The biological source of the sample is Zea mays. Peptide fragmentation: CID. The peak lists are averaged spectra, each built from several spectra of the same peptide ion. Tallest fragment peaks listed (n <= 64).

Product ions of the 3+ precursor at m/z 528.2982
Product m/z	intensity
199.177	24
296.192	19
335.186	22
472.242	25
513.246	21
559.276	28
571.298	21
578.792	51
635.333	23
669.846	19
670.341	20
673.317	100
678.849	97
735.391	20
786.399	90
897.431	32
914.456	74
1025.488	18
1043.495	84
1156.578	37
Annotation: y3 (335.186), y4 (472.242), y5 (559.276), y6 (673.317), y7 (786.399), y8 (914.456), y9 (1043.495), y10 (1156.578), y10++ (578.792), y11++ (635.333), y12++ (678.849), y13++ (735.391), y8-NH3 (897.431), y9-H2O (1025.488), y9-H2O++ (513.246), y12-H2O++ (669.846), y12-NH3++ (670.341), b3-H2O (296.192), a2 (199.177)
Potential peptides: {"LISLLEQINSHTSK": "99%"}
PTMs: none | Bond coverage: 11 of 13 | Order not shown by the fragments: T12-K14